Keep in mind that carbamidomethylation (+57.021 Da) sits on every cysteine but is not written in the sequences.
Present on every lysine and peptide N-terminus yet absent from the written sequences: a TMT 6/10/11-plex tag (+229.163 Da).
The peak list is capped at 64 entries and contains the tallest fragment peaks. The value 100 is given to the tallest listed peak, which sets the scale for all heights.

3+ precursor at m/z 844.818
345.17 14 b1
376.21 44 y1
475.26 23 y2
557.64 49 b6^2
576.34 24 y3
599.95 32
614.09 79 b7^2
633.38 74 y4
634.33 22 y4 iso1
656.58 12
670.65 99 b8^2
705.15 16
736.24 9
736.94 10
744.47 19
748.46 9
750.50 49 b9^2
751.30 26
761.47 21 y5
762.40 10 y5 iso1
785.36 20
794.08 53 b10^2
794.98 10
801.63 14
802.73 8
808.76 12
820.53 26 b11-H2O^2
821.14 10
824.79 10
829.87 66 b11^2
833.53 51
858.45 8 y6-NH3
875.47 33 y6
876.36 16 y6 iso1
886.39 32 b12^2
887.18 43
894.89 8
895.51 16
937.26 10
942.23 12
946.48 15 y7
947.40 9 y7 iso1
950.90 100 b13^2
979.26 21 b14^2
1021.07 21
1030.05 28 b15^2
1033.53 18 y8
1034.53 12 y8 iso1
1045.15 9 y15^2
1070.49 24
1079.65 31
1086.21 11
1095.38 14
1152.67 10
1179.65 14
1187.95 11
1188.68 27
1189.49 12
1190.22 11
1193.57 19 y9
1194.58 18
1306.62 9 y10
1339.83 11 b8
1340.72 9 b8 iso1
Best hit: DVKPTNILCSANQGTVK
Probability: 99%
Mods: only the fixed ones
Chemical formula: C101[13C]12H193N26[15N]3O33S
Theoretical neutral mass: 2531.4350 Da
Intensity explained: 64%
Cleavages seen: 13 of 16
Protein: MAP kinase kinase PBS2 (PBS2, P08018)
Protein positions: 485-501
Species: Saccharomyces cerevisiae

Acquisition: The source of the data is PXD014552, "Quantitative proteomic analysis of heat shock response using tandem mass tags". Derived from Saccharomyces cerevisiae. Reduction (TCEP), alkylation (iodoacetamide), chloroform-methanol cleanup, trypsin digestion, Sep-Pak desalting, TMT 2-plex labelling, basic-pH C18 fractionation into super-fractions, nano-LC C18 on Orbitrap Fusion/Lumos with CID MS2 ion trap and SPS-HCD MS3 (multinotch). Recorded for this sample: run type: fraction series; method: TMT 2-plex, multinotch SPS-MS3, Orbitrap Fusion; fraction: super-fraction 12. Low-resolution MS/MS; allow 0.5 m/z on fragment masses.